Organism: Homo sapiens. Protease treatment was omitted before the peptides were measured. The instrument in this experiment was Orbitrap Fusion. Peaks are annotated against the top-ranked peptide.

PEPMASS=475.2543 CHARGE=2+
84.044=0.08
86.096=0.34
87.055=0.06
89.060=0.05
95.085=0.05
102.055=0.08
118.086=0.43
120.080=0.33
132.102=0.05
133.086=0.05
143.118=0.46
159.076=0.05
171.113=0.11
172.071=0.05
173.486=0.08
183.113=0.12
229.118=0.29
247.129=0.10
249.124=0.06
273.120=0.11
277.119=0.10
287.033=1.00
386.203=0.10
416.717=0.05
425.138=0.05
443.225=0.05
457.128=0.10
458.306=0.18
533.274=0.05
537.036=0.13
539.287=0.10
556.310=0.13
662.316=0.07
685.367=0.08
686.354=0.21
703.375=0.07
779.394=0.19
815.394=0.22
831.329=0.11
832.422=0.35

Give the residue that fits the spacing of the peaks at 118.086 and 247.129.
With a residue mass of 129.043, glutamate (E) matches the gap of 129.043.

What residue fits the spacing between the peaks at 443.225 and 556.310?
Delta = 113.085; match: leucine or isoleucine (L/I) (residue mass 113.084).

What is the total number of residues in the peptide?
It has 9 residues.

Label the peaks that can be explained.
y1	118.086
y2	247.129
y7	779.394
b2	171.113
b5	443.225
b6	556.310
b7	703.375
b8	832.422
y2-H2O	229.118
b6-NH3	539.287
b7-H2O	685.367
b7-NH3	686.354
b8-NH3	815.394
a2	143.118
TG internal	159.076
GN internal	172.071
FE-CO internal	249.124
TGN internal	273.120
FE internal	277.119
ITGN internal	386.203
immonium E-H2O	84.044
immonium L/I	86.096
immonium N	87.055
immonium E	102.055
immonium F	120.080

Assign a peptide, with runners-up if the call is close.
GITGNLFEV 99%

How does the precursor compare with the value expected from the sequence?
The calculated m/z is 475.2531, so the error is +2.5 ppm.

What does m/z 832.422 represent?
m/z 832.422, ion b8, the first 8 residues (GITGNLFE), charge 1+.

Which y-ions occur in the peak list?
y1, y2 and y7.

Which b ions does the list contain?
b2, b5, b6, b7 and b8.